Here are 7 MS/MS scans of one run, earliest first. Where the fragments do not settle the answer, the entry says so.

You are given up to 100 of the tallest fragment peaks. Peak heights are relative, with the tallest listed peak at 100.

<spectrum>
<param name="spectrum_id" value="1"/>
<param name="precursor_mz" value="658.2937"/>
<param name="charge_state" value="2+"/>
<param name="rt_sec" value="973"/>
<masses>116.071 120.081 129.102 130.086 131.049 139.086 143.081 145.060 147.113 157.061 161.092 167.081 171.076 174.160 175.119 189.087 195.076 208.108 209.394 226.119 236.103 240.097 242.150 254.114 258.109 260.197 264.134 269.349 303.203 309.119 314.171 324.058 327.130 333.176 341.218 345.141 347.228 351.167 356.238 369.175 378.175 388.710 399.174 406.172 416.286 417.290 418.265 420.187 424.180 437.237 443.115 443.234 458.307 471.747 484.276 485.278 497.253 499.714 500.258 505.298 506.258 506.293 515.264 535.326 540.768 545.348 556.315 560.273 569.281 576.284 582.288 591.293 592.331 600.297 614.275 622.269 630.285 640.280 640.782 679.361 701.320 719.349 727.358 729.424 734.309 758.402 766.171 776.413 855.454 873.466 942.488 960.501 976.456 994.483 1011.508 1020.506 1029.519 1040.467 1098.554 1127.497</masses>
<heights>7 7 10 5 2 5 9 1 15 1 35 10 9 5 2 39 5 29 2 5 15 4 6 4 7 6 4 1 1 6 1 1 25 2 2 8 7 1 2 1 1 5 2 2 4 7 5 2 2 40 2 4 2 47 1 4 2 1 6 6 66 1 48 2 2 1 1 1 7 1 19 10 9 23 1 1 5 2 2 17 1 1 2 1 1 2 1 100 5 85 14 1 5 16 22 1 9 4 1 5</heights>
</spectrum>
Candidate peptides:
* TSSS(+79.97)PPSSSASLK (prob. 0.98)
Modified residues: phosphorylation on S4
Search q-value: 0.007
Interpreted peaks: 776.413 y8, 873.466 y9, 515.264 y11-H3PO4^2+, 471.747 y10-H3PO4^2+, 437.237 y9^2+, 189.087 b2, 161.092 a2, 679.361 y7, 147.113 y1, 942.488 y10-H3PO4, 129.102 y1-H2O, 592.331 y6, 1029.519 y11-H3PO4, 171.076 b2-H2O, 345.141 b4-H3PO4, 347.228 y3, 258.109 b3-H2O, 505.298 y5, 260.197 y2, 855.454 y9-H2O, 1127.497 y11, 388.710 y8^2+, 130.086 y1-NH3, 418.265 y4, 1040.467 y10, 758.402 y8-H2O, 443.115 b4, 369.175 internal-PPSS

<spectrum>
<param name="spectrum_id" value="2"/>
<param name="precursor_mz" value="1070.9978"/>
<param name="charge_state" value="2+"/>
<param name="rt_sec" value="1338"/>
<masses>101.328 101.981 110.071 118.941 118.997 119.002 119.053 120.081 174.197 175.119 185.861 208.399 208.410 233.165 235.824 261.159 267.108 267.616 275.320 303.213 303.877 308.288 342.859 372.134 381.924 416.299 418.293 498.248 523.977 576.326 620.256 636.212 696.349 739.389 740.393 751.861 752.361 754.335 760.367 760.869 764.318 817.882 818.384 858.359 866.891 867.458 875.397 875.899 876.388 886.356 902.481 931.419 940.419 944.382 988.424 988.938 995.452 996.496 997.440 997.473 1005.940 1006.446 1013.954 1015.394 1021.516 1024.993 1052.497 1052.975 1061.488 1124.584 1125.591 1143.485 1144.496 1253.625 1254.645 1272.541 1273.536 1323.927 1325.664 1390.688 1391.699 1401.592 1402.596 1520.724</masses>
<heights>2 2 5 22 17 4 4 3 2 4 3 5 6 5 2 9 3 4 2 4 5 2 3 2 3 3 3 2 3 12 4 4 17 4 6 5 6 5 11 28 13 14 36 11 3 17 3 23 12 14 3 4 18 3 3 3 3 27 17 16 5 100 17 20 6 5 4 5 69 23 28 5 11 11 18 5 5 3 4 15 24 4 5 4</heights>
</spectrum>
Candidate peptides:
* LFEDDEHEKEQYC(+57.02)IRK with an M+2 precursor (prob. 0.99)
Modified residues: carbamidomethylation on C13
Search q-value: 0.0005
Interpreted peaks: 1061.488 prec-NH3^2+, 818.384 y12^2+ iso1, 760.869 y11^2+ iso1, 1125.591 y8 iso1, 996.496 y7, 1391.699 y10 iso1, 1124.584 y8, 875.899 y13^2+ iso1, 1015.394 b8, 867.458 y6, 1390.688 y10, 886.356 b7, 817.882 y12^2+, 576.326 y4, 858.359 a7, 1144.496 b9 iso1, 760.367 y11^2+, 1253.625 y9, 261.159 b2, 740.393 y5 iso1, 752.361 y11-NH3^2+ iso1, 751.861 y11-NH3^2+, 233.165 a2, 1273.536 b10 iso1, 1272.541 b10, 1143.485 b9, 110.071 Imm-H, 739.389 y5, 303.213 y2, 620.256 b5, 875.397 y13^2+, 988.424 b15-NH3^2+, 416.299 y3, 866.891 y13-NH3^2+, 120.081 Imm-F

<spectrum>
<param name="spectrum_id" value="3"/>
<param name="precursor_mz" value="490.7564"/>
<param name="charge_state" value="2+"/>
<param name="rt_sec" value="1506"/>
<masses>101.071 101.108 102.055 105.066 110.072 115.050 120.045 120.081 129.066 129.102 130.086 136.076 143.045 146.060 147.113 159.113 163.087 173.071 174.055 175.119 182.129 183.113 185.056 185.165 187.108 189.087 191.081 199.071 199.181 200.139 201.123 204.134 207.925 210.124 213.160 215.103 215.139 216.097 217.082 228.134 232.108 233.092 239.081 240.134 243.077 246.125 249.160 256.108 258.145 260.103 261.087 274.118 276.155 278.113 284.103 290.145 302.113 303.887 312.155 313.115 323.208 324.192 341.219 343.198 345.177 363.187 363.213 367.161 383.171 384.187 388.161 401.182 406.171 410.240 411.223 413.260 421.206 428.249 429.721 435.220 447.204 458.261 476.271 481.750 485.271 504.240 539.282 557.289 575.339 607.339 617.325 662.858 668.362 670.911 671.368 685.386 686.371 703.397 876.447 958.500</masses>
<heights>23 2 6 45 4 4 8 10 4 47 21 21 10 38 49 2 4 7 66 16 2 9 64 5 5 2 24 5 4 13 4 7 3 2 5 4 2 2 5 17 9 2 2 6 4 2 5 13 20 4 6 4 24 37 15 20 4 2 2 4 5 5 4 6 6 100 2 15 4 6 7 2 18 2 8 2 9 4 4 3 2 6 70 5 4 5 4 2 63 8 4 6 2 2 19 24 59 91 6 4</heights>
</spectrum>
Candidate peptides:
* SW(+3.99)QVISEK (prob. 0.90)
Modified residues: oxidation to kynurenine on W2
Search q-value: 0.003
Interpreted peaks: 363.187 y3, 703.397 y6, 476.271 y4, 575.339 y5, 686.371 y6-NH3, 147.113 y1, 129.102 y1-H2O, 278.113 b2, 685.386 y6-H2O, 276.155 y2, 101.071 Imm-Q, 130.086 y1-NH3, 258.145 y2-H2O, 406.171 b3, 228.134 internal-QV, 200.139 internal-QV-CO, 183.113 internal-IS-H2O, 388.161 b3-H2O, 345.177 y3-H2O, 876.447 y7-NH3, 458.261 y4-H2O, 102.055 Imm-E, 343.198 y6-H2O^2+, 185.165 internal-VI-CO, 217.082 internal-SE, 481.750 prec-H2O^2+, 199.071 internal-SE-H2O, 213.160 internal-VI, 201.123 internal-IS, 341.219 internal-QVI, 260.103 b2-H2O, 428.249 internal-QVIS, 189.087 internal-SE-CO, 101.108 Imm-K

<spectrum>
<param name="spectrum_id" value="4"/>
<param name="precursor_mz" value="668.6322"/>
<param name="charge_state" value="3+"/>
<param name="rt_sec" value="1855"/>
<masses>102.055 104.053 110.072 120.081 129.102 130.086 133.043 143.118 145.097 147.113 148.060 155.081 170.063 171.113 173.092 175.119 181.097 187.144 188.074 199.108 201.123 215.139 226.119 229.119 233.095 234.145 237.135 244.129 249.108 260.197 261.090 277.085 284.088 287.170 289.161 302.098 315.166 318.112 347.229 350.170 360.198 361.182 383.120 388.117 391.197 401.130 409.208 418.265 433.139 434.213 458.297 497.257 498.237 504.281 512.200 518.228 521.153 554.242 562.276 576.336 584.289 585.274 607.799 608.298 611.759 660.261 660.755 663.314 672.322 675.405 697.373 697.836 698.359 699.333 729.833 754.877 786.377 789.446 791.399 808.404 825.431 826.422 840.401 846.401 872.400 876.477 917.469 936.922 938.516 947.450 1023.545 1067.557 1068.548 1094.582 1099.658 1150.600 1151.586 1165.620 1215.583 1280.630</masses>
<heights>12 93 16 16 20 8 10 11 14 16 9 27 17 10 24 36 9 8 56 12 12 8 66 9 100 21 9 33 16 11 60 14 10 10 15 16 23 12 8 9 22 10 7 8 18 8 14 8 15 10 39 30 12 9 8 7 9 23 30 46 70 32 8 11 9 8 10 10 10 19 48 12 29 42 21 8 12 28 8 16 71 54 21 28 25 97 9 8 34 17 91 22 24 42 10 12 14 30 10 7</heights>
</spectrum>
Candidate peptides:
* MEGDLN(+0.98)EM(+15.99)EIQLSHANR (prob. 0.98)
Modified residues: deamidation on N6 and oxidation on M8
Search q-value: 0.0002
Interpreted peaks: 233.095 a2, 104.053 Imm-M, 825.431 y7, 584.289 y5, 261.090 b2, 697.373 y6, 175.119 y1, 938.516 y8, 497.257 y4, 872.400 y15^2+, 1067.557 y9, 360.198 y3, 840.401 y15-CH4SO^2+, 729.833 y12^2+, 808.404 y7-NH3, 302.098 internal-EGD, 110.072 Imm-H, 433.139 b4, 289.161 y2, 102.055 Imm-E, 697.836 y12-CH4SO^2+, 786.377 y13^2+, 318.112 b3, 1150.600 y10-CH4SO, 608.298 y10^2+ iso1, 284.088 internal-EGD-H2O, 663.314 y11-H2O^2+, 672.322 y11^2+, 521.153 internal-N(+0.98)EM(+15.99)E, 936.922 y16^2+, 607.799 y10^2+, 518.228 internal-M(+15.99)EIQ

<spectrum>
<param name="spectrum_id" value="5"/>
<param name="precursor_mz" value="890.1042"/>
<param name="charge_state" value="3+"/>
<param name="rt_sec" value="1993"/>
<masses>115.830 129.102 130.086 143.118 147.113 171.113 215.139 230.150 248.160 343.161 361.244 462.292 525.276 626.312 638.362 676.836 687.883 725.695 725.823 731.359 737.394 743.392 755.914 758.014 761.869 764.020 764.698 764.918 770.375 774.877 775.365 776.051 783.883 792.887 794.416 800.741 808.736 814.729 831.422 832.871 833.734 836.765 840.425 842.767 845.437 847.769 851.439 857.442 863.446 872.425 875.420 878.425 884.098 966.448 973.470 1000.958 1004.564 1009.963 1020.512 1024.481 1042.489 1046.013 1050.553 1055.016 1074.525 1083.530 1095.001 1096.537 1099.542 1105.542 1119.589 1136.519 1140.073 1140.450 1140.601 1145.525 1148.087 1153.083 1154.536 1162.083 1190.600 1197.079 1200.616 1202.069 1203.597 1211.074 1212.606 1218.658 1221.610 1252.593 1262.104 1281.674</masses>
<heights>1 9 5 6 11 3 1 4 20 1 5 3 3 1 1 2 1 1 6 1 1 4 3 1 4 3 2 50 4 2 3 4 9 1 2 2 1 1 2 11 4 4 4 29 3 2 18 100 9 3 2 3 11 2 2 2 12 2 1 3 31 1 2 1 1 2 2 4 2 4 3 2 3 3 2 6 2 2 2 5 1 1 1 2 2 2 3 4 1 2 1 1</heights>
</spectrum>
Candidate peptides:
* GLGDQSASRTS(+79.97)PGRVDLPGSSTTLTK (prob. 0.98)
Modified residues: phosphorylation on S11
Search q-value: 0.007
Interpreted peaks: 857.442 prec-H3PO4^3+, 764.918 y15^2+, 1042.489 b11-H3PO4, 248.160 y2, 1004.564 y10, 884.098 prec-H2O^3+, 147.113 y1, 832.871 b16^2+, 783.883 b16-H3PO4^2+, 129.102 y1-H2O, 143.118 a2, 1145.525 b23-H2O^2+, 725.823 b14^2+, 130.086 y1-NH3, 361.244 y3, 1162.083 b24-H3PO4^2+, 230.150 y2-H2O, 840.425 b17-H3PO4^2+, 1105.542 b23-H3PO4^2+, 1218.658 y12, 1212.606 b25-H3PO4^2+, 462.292 y4, 872.425 b9, 775.365 b15^2+, 171.113 b2, 755.914 y15-H2O^2+, 525.276 internal-PGRVD, 1119.589 y11, 1202.069 b24-H2O^2+, 1211.074 b24^2+, 676.836 b14-H3PO4^2+, 973.470 b10, 1095.001 b22-H2O^2+, 1252.593 b25-H2O^2+, 1050.553 y21-H3PO4^2+, 1000.958 b20-H2O^2+, 1154.536 b23^2+, 1099.542 y21^2+, 794.416 y8, 1009.963 b20^2+, 966.448 b19^2+, 638.362 internal-PGRVDL, 343.161 b4, 215.139 internal-TL, 1200.616 y24-H3PO4^2+, 687.883 y13^2+, 1020.512 y19^2+, 1055.016 b22-H3PO4^2+

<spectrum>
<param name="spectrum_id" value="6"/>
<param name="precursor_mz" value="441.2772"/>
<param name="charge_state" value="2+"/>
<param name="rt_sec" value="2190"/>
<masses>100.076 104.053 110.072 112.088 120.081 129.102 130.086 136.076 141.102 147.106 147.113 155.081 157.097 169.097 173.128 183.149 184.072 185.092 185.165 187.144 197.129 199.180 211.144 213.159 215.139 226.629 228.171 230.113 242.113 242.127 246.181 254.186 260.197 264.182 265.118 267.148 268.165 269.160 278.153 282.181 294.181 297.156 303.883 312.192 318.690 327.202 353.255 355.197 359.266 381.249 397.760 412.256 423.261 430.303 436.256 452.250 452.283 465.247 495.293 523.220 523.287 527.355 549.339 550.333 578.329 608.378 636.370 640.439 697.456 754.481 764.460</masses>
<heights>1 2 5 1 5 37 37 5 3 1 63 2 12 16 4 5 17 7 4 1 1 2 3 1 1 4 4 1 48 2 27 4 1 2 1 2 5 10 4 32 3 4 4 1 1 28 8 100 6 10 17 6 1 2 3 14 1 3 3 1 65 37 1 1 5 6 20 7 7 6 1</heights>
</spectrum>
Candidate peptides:
* QP(+15.99)LPLGIK (prob. 0.20)
* QP(+15.99)LPLGLK (prob. 0.20)
* other (prob. 0.60)
Leucine and isoleucine cannot be told apart here.
Interpreted peaks for the leading candidate: 355.197 b3, 147.113 y1, 242.113 b2, 527.355 y5, 129.102 y1-H2O, 130.086 y1-NH3, 327.202 a3, 452.250 b4, 381.249 internal-LPLG, 640.439 y6, 183.149 internal-LP-CO, 268.165 internal-PLG, 211.144 internal-LP, 430.303 y4, 264.182 y5^2+, 260.197 y2

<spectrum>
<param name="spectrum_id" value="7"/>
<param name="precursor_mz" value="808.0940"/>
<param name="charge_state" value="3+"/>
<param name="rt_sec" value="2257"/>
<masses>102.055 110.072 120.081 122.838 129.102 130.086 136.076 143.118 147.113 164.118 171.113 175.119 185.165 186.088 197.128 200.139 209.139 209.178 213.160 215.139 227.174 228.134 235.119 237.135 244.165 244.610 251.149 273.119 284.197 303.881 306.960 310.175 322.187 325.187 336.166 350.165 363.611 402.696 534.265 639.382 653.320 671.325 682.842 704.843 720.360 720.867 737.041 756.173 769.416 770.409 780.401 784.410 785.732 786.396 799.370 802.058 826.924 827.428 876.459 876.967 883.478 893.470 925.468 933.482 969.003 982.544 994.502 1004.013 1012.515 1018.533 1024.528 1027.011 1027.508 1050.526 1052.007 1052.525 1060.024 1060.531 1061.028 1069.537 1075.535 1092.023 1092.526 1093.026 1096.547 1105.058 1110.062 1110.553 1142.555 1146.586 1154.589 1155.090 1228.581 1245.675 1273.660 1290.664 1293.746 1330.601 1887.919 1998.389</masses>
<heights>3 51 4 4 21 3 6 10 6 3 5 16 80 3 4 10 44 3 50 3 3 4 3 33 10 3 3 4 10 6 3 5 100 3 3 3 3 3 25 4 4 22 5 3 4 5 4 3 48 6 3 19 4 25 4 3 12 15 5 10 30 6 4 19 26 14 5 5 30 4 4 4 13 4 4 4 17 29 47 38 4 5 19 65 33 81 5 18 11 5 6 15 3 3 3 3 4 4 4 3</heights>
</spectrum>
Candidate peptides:
* IVANSANVN(+0.98)GRENVVVIHPDFR with an M+1 precursor (prob. 0.55)
* IVANSANVNGREN(+0.98)VVVIHPDFR with an M+1 precursor (prob. 0.20)
* IVANSAN(+0.98)VNGRENVVVIHPDFR with an M+1 precursor (prob. 0.10)
Interpreted peaks for the leading candidate: 322.187 y2, 1105.058 y20^2+, 185.165 a2, 110.072 Imm-H, 213.160 b2, 769.416 b8, 1061.028 y19-NH3^2+, 1069.537 y19^2+, 1096.547 y20-NH3^2+, 883.478 y7, 1012.515 y18^2+, 1060.531 y19-H2O^2+, 969.003 y17^2+, 534.265 y4, 671.325 y5, 784.410 y6, 933.482 y16^2+, 175.119 y1, 1155.090 y21^2+ iso1, 827.428 y14^2+ iso1, 982.544 y8, 826.924 y14^2+, 284.197 b3, 876.967 y15^2+ iso1, 143.118 internal-VA-CO, 1154.589 y21^2+, 171.113 internal-VA, 1004.013 y18-NH3^2+, 876.459 y15^2+, 720.867 b14^2+ iso1, 720.360 b14^2+, 737.041 y20^3+, 273.119 internal-ANS, 120.081 Imm-F, 653.320 b7-NH3, 186.088 internal-AN, 102.055 Imm-E, 251.149 internal-IH, 235.119 internal-HP, 336.166 y5^2+

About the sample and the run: Taxonomy: Homo sapiens. Conditions of this sample: material: right atrium biopsy; clinical group: mitral valve regurgitation; fraction: 7. Cleavage enzyme: trypsin. Spectra from Q Exactive, fragmentation method HCD.